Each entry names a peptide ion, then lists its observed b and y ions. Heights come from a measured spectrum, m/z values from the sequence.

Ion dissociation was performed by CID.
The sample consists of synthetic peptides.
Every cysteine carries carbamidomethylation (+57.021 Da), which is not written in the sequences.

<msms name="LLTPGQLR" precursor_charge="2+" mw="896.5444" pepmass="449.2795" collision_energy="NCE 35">
<masses>175.119 227.175 237.145 285.672 288.203 328.223 336.195 392.737 416.262 425.276 473.283 482.297 570.336 610.356 671.383 723.440 784.468</masses>
<heights>1 39 1 5 1 61 59 1 1 1 4 1 100 1 92 1 1</heights>
<assignment>"y1" "b2" "y4^2+" "y5^2+" "y2" "b3" "y6^2+" "y7^2+" "y3" "b4" "y4" "b5" "y5" "b6" "y6" "b7" "y7"</assignment>
</msms>

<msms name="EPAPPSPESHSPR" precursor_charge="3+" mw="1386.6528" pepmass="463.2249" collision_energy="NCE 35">
<masses>136.589 175.119 180.106 227.103 248.635 272.172 292.151 298.140 356.672 359.204 395.193 405.199 448.715 492.245 496.263 497.241 515.235 545.767 558.751 579.277 581.286 583.295 607.278 629.812 676.330 712.337 805.373 809.390 896.422 993.475</masses>
<heights>1 1 1 1 1 1 5 1 1 1 1 48 35 1 1 100 1 46 1 1 73 1 1 3 1 1 1 1 1 1</heights>
<assignment>"y2^2+" "y1" "y3^2+" "b2" "y4^2+" "y2" "y5^2+" "b3" "y6^2+" "y3" "b4" "y7^2+" "y8^2+" "b5" "y4" "y9^2+" "b10^2+" "y10^2+" "b11^2+" "b6" "y11^2+" "y5" "b12^2+" "y12^2+" "b7" "y6" "b8" "y7" "y8" "y9"</assignment>
</msms>

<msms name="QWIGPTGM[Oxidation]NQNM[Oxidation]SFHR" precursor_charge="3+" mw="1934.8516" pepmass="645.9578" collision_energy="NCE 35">
<masses>230.127 273.643 312.178 315.145 347.160 404.182 428.229 459.246 468.211 485.251 525.233 546.278 582.303 598.750 627.261 677.785 683.351 693.314 726.311 740.373 754.822 807.357 811.364 881.377 887.408 904.404 935.415 1001.451 1049.458 1129.510 1354.563 1477.620</masses>
<heights>1 1 2 3 1 2 3 3 8 3 4 3 2 2 23 3 1 1 44 1 100 4 44 1 2 1 1 1 1 1 1 1</heights>
<assignment>"y3^2+" "y4^2+" "y2" "b2" "y5^2+" "y6^2+" "b3" "y3" "y7^2+" "b4" "y8^2+" "y4" "b5" "y9^2+" "y10^2+" "y11^2+" "b6" "y5" "y12^2+" "b7" "y13^2+" "y6" "y14^2+" "b15^2+" "b8" "y15^2+" "y7" "b9" "y8" "b10" "y11" "b13"</assignment>
</msms>

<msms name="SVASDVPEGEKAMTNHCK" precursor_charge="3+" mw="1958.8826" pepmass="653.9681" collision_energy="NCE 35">
<masses>187.108 258.145 307.143 330.150 345.177 431.189 444.202 460.204 495.236 550.267 558.245 559.272 588.268 659.293 701.316 701.830 750.850 785.368 790.333 808.364 827.380 842.389 851.880 861.371 887.398 907.396 971.432 989.466 1099.527 1170.564 1175.530 1402.652</masses>
<heights>1 2 1 1 1 1 1 1 1 2 1 3 1 2 12 12 6 1 1 11 1 1 20 1 100 1 1 1 1 1 1 1</heights>
<assignment>"b2" "b3" "y2" "y5^2+" "b4" "y7^2+" "y3" "b5" "y8^2+" "b11^2+" "y4" "b6" "y10^2+" "y5" "y12^2+" "b14^2+" "y13^2+" "b8" "y6" "y14^2+" "b16^2+" "b9" "y15^2+" "y7" "y16^2+" "b17^2+" "b10" "y8" "b11" "b12" "y10" "b14"</assignment>
</msms>

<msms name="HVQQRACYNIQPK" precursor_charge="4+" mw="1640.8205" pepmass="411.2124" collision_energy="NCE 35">
<masses>119.071 147.113 183.100 217.122 237.135 240.802 243.158 244.166 247.130 294.145 300.179 325.180 348.500 360.699 372.224 386.514 424.208 426.552 440.714 461.726 466.895 485.308 493.252 497.245 499.246 502.261 522.246 575.295 579.267 599.351 635.809 639.325 649.353 699.838 720.390 748.365 762.414</masses>
<heights>1 4 2 1 1 2 5 49 2 5 4 9 5 8 41 64 39 2 100 5 4 51 3 2 4 8 54 1 71 11 21 1 1 1 1 1 1</heights>
<assignment>"b2^2+" "y1" "b3^2+" "b5^3+" "b2" "b6^3+" "y4^2+" "y2" "b4^2+" "b7^3+" "y5^2+" "b5^2+" "b8^3+" "b6^2+" "y3" "b9^3+" "b10^3+" "y10^3+" "b7^2+" "y7^2+" "b11^3+" "y4" "b4" "y8^2+" "b12^3+" "y12^3+" "b8^2+" "y9^2+" "b9^2+" "y5" "b10^2+" "y10^2+" "b5" "b11^2+" "b6" "b12^2+" "y6"</assignment>
</msms>

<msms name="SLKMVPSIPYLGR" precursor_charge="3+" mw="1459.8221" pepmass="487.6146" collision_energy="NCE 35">
<masses>173.116 175.119 201.123 230.633 232.140 254.648 280.167 303.174 328.694 329.218 345.224 359.716 372.210 403.232 428.752 451.758 460.259 477.278 501.293 508.288 558.810 559.327 566.813 605.341 615.352 630.860 643.862 656.380 687.402 718.425 743.412 856.496 902.509</masses>
<heights>1 1 1 1 2 1 1 100 1 1 9 4 1 1 37 3 2 3 1 4 1 3 1 56 3 10 2 1 1 1 6 30 1</heights>
<assignment>"y3^2+" "y1" "b2" "b4^2+" "y2" "y4^2+" "b5^2+" "y5^2+" "b6^2+" "b3" "y3" "y6^2+" "b7^2+" "y7^2+" "b8^2+" "y8^2+" "b4" "b9^2+" "y9^2+" "y4" "b10^2+" "b5" "y10^2+" "y5" "b11^2+" "y11^2+" "b12^2+" "b6" "y12^2+" "y6" "b7" "b8" "y8"</assignment>
</msms>

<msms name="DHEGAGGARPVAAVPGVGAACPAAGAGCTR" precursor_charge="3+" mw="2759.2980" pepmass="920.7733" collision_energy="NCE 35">
<masses>284.112 311.142 382.136 382.179 426.191 439.157 493.219 510.721 546.240 559.771 564.256 567.216 595.289 610.269 621.277 644.823 692.314 695.274 736.840 763.352 771.395 786.375 799.905 821.893 835.424 851.375 857.412 860.404 870.942 948.428 999.484 1020.435 1033.523 1035.003 1047.497 1091.472 1097.552 1118.534 1126.063 1134.551 1162.509 1190.092 1219.531 1288.639 1318.599 1375.620 1385.692 1442.714 1472.673 1541.782 1598.803 1740.878</masses>
<heights>1 1 3 3 1 1 7 9 1 3 1 1 17 2 7 42 9 1 100 1 22 5 17 3 12 4 3 51 38 1 1 33 1 7 2 13 2 2 1 10 9 9 22 67 3 1 1 2 29 2 1 2</heights>
<assignment>"b6^2+" "y6^2+" "b3" "y8^2+" "b9^2+" "b4" "y4" "y10^2+" "y11^2+" "b12^2+" "y5" "b6" "b13^2+" "y13^2+" "y6" "b14^2+" "y7" "b8" "y16^2+" "y8" "b17^2+" "y17^2+" "b18^2+" "y18^2+" "b19^2+" "b9" "y19^2+" "y9" "b20^2+" "b10" "b22^2+" "y10" "y22^2+" "b23^2+" "b11" "y11" "y24^2+" "b12" "y25^2+" "b26^2+" "y12" "y27^2+" "y13" "b14" "y14" "y15" "b15" "b16" "y16" "b17" "b18" "b20"</assignment>
</msms>

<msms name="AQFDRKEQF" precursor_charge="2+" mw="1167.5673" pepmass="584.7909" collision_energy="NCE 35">
<masses>166.086 200.103 276.145 294.145 347.171 354.195 373.701 411.709 423.187 438.222 462.198 485.243 502.251 549.272 551.282 618.299 707.383 746.394 822.410 875.437 969.479 1003.496 1097.537</masses>
<heights>5 42 49 16 11 6 3 14 5 19 32 95 65 19 13 17 80 64 41 100 85 7 1</heights>
<assignment>"y1" "b2" "y4^2+" "y2" "b3" "y5^2+" "b6^2+" "y6^2+" "y3" "b7^2+" "b4" "y7^2+" "b8^2+" "y8^2+" "y4" "b5" "y5" "b6" "y6" "b7" "y7" "b8" "y8"</assignment>
</msms>

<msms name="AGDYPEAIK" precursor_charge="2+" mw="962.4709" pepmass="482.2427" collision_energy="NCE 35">
<masses>147.113 244.093 260.197 279.168 331.234 360.700 407.156 418.213 446.724 460.277 504.209 557.329 633.251 704.289 720.393 817.373 835.420 892.441</masses>
<heights>4 18 3 4 3 3 25 10 4 3 1 100 2 3 31 15 33 8</heights>
<assignment>"y1" "b3" "y2" "y5^2+" "y3" "y6^2+" "b4" "y7^2+" "y8^2+" "y4" "b5" "y5" "b6" "b7" "y6" "b8" "y7" "y8"</assignment>
</msms>

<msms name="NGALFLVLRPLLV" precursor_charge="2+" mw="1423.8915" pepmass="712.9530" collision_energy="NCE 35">
<masses>231.170 243.109 344.254 356.193 405.284 441.307 461.826 492.803 503.261 535.360 541.329 591.902 597.408 616.345 627.421 654.414 710.492 715.414 809.561 828.498 922.645 984.599 1069.713 1081.652 1182.797 1194.736 1253.834 1307.820</masses>
<heights>4 2 2 2 1 100 1 2 2 1 2 1 53 2 3 17 1 1 16 8 15 49 9 1 3 2 1 1</heights>
<assignment>"y2" "b3" "y3" "b4" "y7^2+" "y4" "y8^2+" "b9^2+" "b5" "y9^2+" "b10^2+" "y10^2+" "y5" "b6" "y11^2+" "b12^2+" "y6" "b7" "y7" "b8" "y8" "b9" "y9" "b10" "y10" "b11" "y11" "b12"</assignment>
</msms>

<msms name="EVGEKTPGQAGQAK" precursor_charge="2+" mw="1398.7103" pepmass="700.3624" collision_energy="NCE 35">
<masses>218.150 229.118 286.140 330.177 346.208 371.193 378.704 403.230 415.182 429.227 474.267 493.275 499.251 527.762 543.277 557.796 586.307 591.791 602.326 627.310 635.841 644.325 659.347 741.378 756.400 798.399 857.448 926.458 985.543 997.495 1054.516 1114.585 1171.607 1182.575 1253.612</masses>
<heights>1 1 1 1 1 1 1 5 4 1 7 6 1 1 4 1 21 2 1 10 25 17 5 1 100 1 49 2 16 2 1 1 4 3 4</heights>
<assignment>"y2" "b2" "b3" "y7^2+" "y3" "b7^2+" "y8^2+" "y4" "b4" "y9^2+" "y5" "y10^2+" "b10^2+" "b11^2+" "b5" "y11^2+" "y12^2+" "b12^2+" "y6" "b13^2+" "y13^2+" "b6" "y7" "b7" "y8" "b8" "y9" "b9" "y10" "b10" "b11" "y11" "y12" "b12" "b13"</assignment>
</msms>